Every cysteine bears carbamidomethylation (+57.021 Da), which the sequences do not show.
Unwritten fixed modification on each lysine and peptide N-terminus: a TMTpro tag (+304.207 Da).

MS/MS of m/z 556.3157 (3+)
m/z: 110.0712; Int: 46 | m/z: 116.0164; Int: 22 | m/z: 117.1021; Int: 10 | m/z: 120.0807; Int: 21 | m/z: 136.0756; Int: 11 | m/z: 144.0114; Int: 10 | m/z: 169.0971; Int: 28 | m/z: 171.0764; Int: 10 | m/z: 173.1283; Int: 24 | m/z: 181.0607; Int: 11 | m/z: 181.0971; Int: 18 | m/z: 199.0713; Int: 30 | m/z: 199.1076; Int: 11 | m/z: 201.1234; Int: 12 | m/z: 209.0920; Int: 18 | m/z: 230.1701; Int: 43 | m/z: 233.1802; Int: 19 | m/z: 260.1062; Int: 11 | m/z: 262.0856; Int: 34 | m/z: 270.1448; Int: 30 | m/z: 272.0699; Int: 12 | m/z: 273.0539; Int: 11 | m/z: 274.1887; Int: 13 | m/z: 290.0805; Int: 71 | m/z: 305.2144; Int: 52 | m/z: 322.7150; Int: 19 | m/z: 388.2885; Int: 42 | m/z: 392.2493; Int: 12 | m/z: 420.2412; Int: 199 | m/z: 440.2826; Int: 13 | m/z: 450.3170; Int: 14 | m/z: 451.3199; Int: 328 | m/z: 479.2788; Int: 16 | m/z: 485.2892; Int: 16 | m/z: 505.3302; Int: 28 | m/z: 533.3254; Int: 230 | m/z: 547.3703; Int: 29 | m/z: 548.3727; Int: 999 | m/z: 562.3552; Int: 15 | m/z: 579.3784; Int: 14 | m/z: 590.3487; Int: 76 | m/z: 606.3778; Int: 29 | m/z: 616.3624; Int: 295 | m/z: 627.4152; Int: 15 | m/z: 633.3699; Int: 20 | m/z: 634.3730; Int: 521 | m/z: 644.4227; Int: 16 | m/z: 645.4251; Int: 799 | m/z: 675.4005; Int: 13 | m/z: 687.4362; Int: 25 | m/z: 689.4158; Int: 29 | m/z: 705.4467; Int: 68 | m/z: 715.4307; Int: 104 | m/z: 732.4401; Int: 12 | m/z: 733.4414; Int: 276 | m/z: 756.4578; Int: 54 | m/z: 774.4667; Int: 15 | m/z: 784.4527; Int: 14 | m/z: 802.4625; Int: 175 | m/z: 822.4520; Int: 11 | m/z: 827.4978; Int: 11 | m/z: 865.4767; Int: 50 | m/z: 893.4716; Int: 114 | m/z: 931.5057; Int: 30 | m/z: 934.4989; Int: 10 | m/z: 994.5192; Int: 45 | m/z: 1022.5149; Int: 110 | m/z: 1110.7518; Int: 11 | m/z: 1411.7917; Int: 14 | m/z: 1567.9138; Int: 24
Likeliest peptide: DITVCEPPK
Certainty: 50%
Competing matches: DLTVCEPPK (50%)
Neutral mass: 1665.925 Da
What each peak is for the leading candidate: 451.3199 is y1, 548.3727 is y2, 645.4251 is y3, 774.4667 is y4, 934.4989 is y5, 420.2412 is b1, 533.3254 is b2, 634.3730 is b3, 733.4414 is b4, 893.4716 is b5, 1022.5149 is b6, 627.4152 is y3-H2O, 756.4578 is y4-H2O, 616.3624 is b3-H2O, 715.4307 is b4-H2O, 392.2493 is a1, 505.3302 is a2, 606.3778 is a3, 705.4467 is a4, 865.4767 is a5, 994.5192 is a6, 173.1283 is internal TV-CO, 201.1234 is internal TV, 260.1062 is internal VC, 262.0856 is internal CE-CO, 272.0699 is internal CE-H2O, 290.0805 is internal CE, 305.2144 is whole tag

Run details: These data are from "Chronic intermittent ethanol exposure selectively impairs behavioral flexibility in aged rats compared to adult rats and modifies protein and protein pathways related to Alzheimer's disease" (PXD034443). Sample from Rattus norvegicus. The sample: material: hippocampus; time: young adult (8 weeks old at start); tmt mix: ethanol gavage and water gavage rats; fraction: 21. Cleaved with trypsin. Mass spectrometer used: Q Exactive HF.